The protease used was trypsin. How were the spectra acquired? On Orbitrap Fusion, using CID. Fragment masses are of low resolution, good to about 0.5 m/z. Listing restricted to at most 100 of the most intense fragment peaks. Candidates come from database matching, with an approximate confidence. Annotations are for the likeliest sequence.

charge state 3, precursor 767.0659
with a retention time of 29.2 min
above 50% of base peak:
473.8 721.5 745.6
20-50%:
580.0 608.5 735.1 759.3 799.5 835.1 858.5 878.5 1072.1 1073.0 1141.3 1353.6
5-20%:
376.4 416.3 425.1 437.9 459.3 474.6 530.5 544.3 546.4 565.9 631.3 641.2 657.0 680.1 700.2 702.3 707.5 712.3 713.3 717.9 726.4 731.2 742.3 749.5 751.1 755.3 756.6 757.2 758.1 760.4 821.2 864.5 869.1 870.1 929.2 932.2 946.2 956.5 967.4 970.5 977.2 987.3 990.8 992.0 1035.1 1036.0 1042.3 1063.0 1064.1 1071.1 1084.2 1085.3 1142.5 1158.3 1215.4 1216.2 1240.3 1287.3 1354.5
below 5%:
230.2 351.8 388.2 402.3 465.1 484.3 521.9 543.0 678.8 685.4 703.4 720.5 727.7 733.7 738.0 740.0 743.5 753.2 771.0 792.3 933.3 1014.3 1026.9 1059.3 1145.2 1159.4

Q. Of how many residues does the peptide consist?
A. Its length is 21 residues.

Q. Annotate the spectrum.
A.
544.3: y5
631.3: y6
759.3: y8
858.5: y9
987.3: y10
1084.2: y11
1141.3: y12
1353.6: y14
735.1: y15^2+
956.5: y19^2+
992.0: y20^2+
388.2: b2
459.3: b3
473.8: b7^2+
530.5: b8^2+
1158.3: b9
580.0: b9^2+
608.5: b10^2+
657.0: b11^2+
721.5: b12^2+
771.0: b13^2+
835.1: b15^2+
878.5: b16^2+
1063.0: b20^2+
929.2: b7-NH3
712.3: b12-H2O^2+
702.3: y7 or b5
799.5: y16^2+ or b14^2+
760.4: y8 isotope
1085.3: y11 isotope
1142.5: y12 isotope
1159.4: b9 isotope
1354.5: y14 isotope

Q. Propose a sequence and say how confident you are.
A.
1. [+229.1629]-SAASREDLVGPEVGASPQSGR, probability 0.99

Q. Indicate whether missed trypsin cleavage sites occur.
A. 1, C-terminal to R5.

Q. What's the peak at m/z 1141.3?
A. The peak at m/z 1141.3 is assigned to y12, which represents the last 12 residues (GPEVGASPQSGR), charge 1+.

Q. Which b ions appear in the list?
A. b2, b3, b7, b8, b9, b10, b11, b12, b13, b15, b16 and b20.